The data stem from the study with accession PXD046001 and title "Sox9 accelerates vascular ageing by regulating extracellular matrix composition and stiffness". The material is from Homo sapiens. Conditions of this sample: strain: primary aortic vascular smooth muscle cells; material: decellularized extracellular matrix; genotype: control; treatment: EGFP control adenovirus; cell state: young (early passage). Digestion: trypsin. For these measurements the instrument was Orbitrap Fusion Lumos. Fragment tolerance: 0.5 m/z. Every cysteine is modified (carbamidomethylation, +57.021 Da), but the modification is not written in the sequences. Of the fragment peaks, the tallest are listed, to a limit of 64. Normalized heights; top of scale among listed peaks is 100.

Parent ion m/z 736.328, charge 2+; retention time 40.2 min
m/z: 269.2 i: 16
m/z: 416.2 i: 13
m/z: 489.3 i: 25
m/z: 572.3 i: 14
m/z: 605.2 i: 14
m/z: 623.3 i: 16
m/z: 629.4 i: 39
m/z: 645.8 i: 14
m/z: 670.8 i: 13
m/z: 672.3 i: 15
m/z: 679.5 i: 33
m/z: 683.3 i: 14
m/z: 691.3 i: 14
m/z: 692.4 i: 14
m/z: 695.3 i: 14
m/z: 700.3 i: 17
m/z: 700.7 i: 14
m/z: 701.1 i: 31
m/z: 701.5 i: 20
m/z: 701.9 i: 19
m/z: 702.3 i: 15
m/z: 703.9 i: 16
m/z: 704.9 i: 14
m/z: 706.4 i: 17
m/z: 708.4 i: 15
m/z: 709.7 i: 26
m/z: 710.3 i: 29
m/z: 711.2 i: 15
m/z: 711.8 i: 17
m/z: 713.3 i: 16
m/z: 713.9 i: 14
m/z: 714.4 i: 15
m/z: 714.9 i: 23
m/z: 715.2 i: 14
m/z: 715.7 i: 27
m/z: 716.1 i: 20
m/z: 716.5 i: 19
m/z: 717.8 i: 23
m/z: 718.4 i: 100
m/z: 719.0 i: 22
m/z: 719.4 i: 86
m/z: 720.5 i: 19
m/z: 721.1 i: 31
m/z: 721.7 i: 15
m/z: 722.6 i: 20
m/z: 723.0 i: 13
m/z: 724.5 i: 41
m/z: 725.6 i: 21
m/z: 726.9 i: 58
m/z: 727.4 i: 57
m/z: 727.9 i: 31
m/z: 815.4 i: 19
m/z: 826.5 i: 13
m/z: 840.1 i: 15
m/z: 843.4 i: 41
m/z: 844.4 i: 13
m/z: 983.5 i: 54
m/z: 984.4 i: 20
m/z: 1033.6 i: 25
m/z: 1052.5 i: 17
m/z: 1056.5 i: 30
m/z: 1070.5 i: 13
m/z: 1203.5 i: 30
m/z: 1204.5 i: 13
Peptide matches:
1. TNWSPAGENVFSY [99%]
PTMs: none | Monoisotopic mass: 1470.6416 Da | Intensity explained: 27% | Backbone bonds with an ion: 6 of 12 | From protein: Collagen alpha-1(XII) chain (COL12A1, Q99715) | Residues: 650-662 | Protein's organism: Homo sapiens
Ion assignments: 269.2 -> y2, 416.2 -> y3, 489.3 -> b4, 629.4 -> y5, 726.9 -> precursor-H2O++, 815.4 -> y7, 826.5 -> b8-NH3, 843.4 -> b8, 844.4 -> b8 iso1, 983.5 -> y9, 984.4 -> y9 iso1, 1052.5 -> y10-H2O, 1056.5 -> b10, 1070.5 -> y10, 1203.5 -> b11, 1204.5 -> b11 iso1